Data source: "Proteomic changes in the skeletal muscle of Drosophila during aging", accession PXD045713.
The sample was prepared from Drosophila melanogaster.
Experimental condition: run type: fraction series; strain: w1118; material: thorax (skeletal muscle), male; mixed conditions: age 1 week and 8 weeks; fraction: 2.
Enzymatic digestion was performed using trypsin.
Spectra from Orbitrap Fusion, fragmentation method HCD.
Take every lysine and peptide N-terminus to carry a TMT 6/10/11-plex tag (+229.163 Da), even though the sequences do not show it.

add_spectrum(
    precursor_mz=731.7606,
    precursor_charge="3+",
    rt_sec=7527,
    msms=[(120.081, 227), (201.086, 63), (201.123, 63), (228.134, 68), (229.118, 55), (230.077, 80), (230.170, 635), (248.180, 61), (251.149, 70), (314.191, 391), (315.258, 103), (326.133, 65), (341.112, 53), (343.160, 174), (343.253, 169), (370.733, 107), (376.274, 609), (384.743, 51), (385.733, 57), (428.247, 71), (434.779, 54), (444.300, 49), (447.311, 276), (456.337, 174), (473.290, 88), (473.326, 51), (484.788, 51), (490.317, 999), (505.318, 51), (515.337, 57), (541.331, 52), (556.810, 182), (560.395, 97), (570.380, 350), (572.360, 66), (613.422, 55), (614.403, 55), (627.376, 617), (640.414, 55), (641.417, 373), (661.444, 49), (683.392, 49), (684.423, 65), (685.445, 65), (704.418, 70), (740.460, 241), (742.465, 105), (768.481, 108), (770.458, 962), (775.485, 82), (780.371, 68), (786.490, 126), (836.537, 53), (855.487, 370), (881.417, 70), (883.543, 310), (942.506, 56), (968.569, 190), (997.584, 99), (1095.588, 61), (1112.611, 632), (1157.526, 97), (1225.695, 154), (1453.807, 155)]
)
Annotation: int(AE) (201.086) | int(DL-CO) (201.123) | int(LN) (228.134) | int(DL) (229.118) | int(ND) (230.077) | intact tag (230.170) | int(LH) (251.149) | y3++ (314.191) | a1 (315.258) | int(LND) (343.160) | b1 (343.253) | y4++ (370.733) | y1 (376.274) | y5++ (428.247) | b2 (456.337) | y2-NH3 (473.290) | y6++ (484.788) | y2 (490.317) | y7++ (541.331) | b3 (570.380) | a4 (613.422) | y3 (627.376) | b4 (641.417) | y4 (740.460) | a5 (742.465) | b5 (770.458) | y5 (855.487) | b6 (883.543) | y6 (968.569) | b7 (997.584) | b8-NH3 (1095.588) | b8 (1112.611) | b9 (1225.695) | b11 (1453.807)
Assignment: LLNAELNDLLDLHNK 0.99
Elemental formula: C92[13C]8H167N23[15N]2O29
Calculated mass: 2192.2571 Da
Precursor error: +1.3 ppm
Share of listed intensity explained: 78%
Source protein: Yuri gagarin, isoform B (yuri, Q9V435)
Organism: Drosophila melanogaster